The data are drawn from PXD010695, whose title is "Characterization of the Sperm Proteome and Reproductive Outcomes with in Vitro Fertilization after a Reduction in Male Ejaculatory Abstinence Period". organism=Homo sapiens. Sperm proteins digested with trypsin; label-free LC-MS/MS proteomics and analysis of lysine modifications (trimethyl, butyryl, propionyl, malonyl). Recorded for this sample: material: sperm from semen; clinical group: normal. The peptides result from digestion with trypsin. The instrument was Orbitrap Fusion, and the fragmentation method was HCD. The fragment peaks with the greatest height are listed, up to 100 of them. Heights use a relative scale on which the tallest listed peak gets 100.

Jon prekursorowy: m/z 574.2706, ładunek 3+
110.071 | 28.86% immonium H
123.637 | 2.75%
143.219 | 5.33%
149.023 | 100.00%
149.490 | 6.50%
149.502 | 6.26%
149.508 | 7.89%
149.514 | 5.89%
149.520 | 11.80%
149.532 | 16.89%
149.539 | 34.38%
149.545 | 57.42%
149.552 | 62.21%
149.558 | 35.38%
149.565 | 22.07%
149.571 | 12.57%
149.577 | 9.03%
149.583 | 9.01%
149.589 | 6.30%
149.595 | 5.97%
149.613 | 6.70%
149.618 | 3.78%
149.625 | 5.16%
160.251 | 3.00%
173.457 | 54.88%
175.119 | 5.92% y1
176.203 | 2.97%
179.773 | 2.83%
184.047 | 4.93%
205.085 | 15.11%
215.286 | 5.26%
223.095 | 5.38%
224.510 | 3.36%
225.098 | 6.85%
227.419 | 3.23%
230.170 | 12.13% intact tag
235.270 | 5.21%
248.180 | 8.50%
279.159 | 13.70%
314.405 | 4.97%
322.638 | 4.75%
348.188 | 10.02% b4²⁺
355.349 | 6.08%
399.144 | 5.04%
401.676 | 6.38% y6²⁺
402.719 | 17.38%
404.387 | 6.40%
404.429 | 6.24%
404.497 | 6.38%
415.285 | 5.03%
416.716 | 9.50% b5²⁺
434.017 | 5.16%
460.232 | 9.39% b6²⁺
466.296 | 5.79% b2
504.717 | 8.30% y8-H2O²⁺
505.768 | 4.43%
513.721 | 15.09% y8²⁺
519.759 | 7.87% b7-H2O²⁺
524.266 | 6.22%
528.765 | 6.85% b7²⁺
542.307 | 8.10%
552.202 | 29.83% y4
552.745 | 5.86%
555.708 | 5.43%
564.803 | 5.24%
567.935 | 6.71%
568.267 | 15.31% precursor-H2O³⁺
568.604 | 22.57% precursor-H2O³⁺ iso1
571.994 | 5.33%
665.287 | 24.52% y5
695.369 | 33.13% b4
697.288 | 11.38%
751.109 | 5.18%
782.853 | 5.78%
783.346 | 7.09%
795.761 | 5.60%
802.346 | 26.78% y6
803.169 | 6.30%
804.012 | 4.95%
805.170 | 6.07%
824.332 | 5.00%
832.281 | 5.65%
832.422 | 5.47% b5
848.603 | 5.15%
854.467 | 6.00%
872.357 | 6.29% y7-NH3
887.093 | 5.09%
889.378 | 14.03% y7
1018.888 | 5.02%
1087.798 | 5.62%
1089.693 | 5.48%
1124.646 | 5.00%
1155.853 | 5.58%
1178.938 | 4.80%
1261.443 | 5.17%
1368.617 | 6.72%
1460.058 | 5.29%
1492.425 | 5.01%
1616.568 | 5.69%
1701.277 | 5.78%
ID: (tmt)-VHNDHSHLGC(cam)C(cam)R, confident
Mods: a TMT 6/10/11-plex tag on the N-terminus, carbamidomethylation on C10 and carbamidomethylation on C11 | Formula: C66[13C]4H110N25[15N]O21S2 | Monoisotopic mass: 1719.7885 Da | Precursor error: +0.9 ppm | Intensity explained: 27% | Backbone bonds with an ion: 7 of 11 | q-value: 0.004 | Organism: Homo sapiens | Measured neutral mass: 1719.790 Da | Residues whose order the peaks leave open: V1-H2, N3-D4, G9-C11